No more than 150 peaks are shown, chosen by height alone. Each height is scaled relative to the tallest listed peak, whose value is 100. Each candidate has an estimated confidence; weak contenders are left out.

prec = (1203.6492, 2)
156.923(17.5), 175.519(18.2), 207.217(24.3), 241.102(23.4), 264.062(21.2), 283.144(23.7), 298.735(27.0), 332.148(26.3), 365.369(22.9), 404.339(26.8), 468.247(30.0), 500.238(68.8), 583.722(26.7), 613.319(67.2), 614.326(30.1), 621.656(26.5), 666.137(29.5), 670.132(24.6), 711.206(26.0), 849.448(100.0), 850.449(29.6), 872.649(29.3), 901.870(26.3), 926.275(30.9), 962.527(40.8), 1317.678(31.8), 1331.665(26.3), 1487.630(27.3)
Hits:
1. (ac)-LSEQLITYNNLLLPNAVYSAK	0.40
Fragment assignments:
468.247 y4+
849.448 y8+
962.527 y9+
500.238 b4+
613.319 b5+
1331.665 b11+
614.326 b5+ isotope
850.449 y8+ isotope

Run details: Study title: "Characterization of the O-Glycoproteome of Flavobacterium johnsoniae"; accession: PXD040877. Sample from Flavobacterium johnsoniae UW101. Conditions of this sample: strain: UW101; extract: SDS-PAGE gel bands, trypsin digest. Protease: trypsin. Source instrument: Orbitrap Fusion Lumos.